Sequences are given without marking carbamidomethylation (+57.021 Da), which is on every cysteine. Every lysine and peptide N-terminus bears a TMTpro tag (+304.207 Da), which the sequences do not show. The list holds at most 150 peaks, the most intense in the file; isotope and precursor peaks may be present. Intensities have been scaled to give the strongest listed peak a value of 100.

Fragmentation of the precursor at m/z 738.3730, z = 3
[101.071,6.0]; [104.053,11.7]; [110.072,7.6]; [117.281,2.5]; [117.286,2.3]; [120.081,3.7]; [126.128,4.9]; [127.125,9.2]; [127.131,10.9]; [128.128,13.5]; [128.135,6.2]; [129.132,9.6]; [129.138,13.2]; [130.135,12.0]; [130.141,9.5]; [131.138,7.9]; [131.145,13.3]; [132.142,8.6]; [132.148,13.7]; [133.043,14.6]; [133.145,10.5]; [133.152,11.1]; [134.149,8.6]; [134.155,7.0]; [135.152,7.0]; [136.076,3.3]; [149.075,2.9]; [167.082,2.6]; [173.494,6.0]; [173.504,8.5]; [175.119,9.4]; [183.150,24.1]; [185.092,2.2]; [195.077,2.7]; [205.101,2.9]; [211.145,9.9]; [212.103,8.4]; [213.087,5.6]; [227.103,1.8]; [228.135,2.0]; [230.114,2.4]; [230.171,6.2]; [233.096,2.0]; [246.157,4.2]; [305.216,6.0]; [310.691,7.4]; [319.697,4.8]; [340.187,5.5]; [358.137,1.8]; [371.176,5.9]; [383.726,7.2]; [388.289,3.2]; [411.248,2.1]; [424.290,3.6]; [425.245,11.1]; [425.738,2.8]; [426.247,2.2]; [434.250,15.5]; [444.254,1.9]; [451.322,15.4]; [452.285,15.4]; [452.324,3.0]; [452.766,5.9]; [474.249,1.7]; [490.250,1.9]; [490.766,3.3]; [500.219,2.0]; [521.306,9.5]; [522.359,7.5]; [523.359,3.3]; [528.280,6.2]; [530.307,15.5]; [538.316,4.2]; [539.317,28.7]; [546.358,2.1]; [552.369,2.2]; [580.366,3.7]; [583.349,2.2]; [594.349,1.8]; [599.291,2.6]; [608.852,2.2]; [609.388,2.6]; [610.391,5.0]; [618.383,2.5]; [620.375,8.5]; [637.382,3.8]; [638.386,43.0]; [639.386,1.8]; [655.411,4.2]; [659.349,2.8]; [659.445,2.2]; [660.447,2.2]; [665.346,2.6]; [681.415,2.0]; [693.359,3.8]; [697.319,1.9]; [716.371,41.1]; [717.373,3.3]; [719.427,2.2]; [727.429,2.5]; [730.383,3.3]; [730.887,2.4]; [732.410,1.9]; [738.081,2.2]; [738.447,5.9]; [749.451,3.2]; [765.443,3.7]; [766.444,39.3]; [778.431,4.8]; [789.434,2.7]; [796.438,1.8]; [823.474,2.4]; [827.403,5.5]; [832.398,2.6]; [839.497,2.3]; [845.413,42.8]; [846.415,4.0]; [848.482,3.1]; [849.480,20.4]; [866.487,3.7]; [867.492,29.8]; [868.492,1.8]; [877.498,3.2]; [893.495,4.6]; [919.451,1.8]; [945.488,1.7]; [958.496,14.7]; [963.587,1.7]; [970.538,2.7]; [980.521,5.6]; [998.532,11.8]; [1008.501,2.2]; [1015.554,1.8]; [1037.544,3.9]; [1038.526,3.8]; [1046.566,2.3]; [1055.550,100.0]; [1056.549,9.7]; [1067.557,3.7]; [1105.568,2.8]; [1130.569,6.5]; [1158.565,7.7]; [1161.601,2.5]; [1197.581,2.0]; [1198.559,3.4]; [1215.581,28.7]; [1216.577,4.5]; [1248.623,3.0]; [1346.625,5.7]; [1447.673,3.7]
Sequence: FSVQTMCPIEGEGNIAR 99%
Molecular formula: C88[13C]7H154N24[15N]2O30S2
Monoisotopic mass: 2212.0941 Da
Precursor error: +1.4 ppm
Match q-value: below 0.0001
Source protein: Aminoacyl tRNA synthase complex-interacting multifunctional protein 2 (Aimp2, Q8R010)
Neutral mass: 2212.097 Da
Residues the ladder does not order: G13-I15
What each peak is: 101.071 Q immonium, 104.053 M immonium, 120.081 F immonium, 126.128 reporter ion, 127.125 reporter ion, 127.131 reporter ion, 128.128 reporter ion, 128.135 reporter ion, 129.132 reporter ion, 129.138 reporter ion, 130.135 reporter ion, 130.141 reporter ion, 131.138 reporter ion, 131.145 reporter ion, 132.142 reporter ion, 132.148 reporter ion, 133.043 C(cam) immonium, 133.145 reporter ion, 133.152 reporter ion, 134.149 reporter ion, 134.155 reporter ion, 135.152 reporter ion, 175.119 y1, 183.150 PI-CO internal, 205.101 TM-CO internal, 211.145 PI internal, 212.103 QT-H2O internal, 228.135 VQ internal, 230.114 QT internal, 233.096 TM internal, 246.157 y2, 305.216 intact tag, 340.187 PIE internal, 358.137 GEGN internal, 371.176 CPI internal, 424.290 a1, 452.285 b1, 500.219 CPIE internal, 521.306 b2-H2O, 528.280 y10 2+, 530.307 y5, 539.317 b2, 599.291 y11-H2O 2+, 610.391 a3, 620.375 b3-H2O, 638.386 b3, 639.386 b3 isotope, 659.349 y6, 716.371 y7, 717.373 y7 isotope, 738.447 a4, 766.444 b4, 827.403 y8-H2O, 839.497 a5, 845.413 y8, 846.415 y8 isotope, 849.480 b5-H2O, 867.492 b5, 868.492 b5 isotope, 958.496 y9, 970.538 a6, 980.521 b6-H2O, 998.532 b6, 1037.544 y10-H2O, 1038.526 y10-NH3, 1055.550 y10, 1056.549 y10 isotope, 1130.569 a7, 1158.565 b7, 1197.581 y11-H2O, 1198.559 y11-NH3, 1215.581 y11, 1216.577 y11 isotope, 1346.625 y12, 1447.673 y13

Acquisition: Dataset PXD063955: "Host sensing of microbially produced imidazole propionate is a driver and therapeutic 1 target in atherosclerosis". The sample under study is from Mus musculus. Digested with trypsin. Fragmentation: HCD; instrument: Orbitrap Fusion.